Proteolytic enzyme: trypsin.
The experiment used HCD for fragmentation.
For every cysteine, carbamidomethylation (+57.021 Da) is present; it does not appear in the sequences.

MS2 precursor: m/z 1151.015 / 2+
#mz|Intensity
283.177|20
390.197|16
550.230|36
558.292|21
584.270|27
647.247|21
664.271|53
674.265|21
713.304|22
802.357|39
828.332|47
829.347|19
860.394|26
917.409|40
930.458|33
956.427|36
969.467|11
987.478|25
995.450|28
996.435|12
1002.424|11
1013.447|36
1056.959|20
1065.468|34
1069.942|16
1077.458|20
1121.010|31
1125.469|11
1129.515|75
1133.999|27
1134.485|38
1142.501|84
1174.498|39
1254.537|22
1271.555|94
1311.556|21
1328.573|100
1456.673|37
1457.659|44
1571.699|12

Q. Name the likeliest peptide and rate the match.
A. (+43.01)-KKGEDEDKGPPCGPVNCNEK
Confidence: confident, 99%

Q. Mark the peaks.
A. b2-NH3 = 283.177, y3 = 390.197, y4 = 550.230, b5-NH3 = 584.270, y5-NH3 = 647.247, y5 = 664.271, b6-NH3 = 713.304, b7-NH3 = 828.332, y7 = 860.394, y8 = 917.409, b17++ = 956.427, b18++ = 1013.447, y19-NH3++ = 1056.959, y19++ = 1065.468, y9 = 1077.458, prec-NH3++ = 1142.501, y10 = 1174.498, y11-NH3 = 1254.537, y11 = 1271.555, y12-NH3 = 1311.556, y12 = 1328.573, y13 = 1456.673, y14 = 1571.699

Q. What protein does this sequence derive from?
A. Proteasome activator complex subunit 1 (PSME1, Q06323), residues 90 to 109.

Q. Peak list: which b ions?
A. b17 and b18.

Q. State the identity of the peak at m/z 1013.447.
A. At m/z 1013.447: b18++, corresponding to the first 18 residues (KKGEDEDKGPPCGPVNCN), charge 2+.